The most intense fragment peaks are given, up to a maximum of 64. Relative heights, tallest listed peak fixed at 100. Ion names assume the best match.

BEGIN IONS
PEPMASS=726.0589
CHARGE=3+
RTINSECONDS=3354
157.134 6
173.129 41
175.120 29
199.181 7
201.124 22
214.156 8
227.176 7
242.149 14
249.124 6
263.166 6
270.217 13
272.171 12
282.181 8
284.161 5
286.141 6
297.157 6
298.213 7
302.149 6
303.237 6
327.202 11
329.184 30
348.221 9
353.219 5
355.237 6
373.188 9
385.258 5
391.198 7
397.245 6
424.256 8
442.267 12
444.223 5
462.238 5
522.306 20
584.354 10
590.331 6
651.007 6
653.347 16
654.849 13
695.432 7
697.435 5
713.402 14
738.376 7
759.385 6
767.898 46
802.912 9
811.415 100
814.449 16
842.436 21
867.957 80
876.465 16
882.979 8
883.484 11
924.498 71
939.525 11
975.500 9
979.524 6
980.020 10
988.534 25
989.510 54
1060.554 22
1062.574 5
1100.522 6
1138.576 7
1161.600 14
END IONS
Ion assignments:
- 175.120: y1 +R
- 522.306: y3 +YK(prop)
- 738.376: y5 +TD
- 590.331: y9++
- 654.849: y10++ +E
- 767.898: y12++ +PE
- 811.415: y13++ +S
- 867.957: y14++ +L
- 924.498: y15++ +L
- 988.534: y16++ +Q
- 201.124: b2 +SL
- 329.184: b3 +Q
- 442.267: b4 +L
- 759.385: y12-NH3++
- 980.020: y16-NH3++
- 424.256: b4-H2O
- 979.524: b9-H2O
- 173.129: a2
- 199.181: int(LL-CO)
- 214.156: int(LQ-CO)
- 227.176: int(LL)
- 242.149: int(LQ)
- 355.237: int(LQL)
Peptide candidates:
1. SLQLLSPEERVSVTDYK(prop)R, probability 85%
Mods: propionylation on K17; Share of listed intensity explained: 58%; Backbone bonds with an ion: 10 of 17; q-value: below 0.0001; Taxon: Homo sapiens; Observed mass: 2175.155 Da; Stretches of unproven order: S1-L2, P7-E8, R10-V13, T14-D15, Y16-K17

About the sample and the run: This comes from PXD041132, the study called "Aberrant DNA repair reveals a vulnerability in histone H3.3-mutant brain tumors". The material is from Homo sapiens. Sample details: strain: U2OS; material: cells (histone gel bands from total extract). Protein cleavage by trypsin. MS2 spectra: HCD, acquired on Q Exactive HF.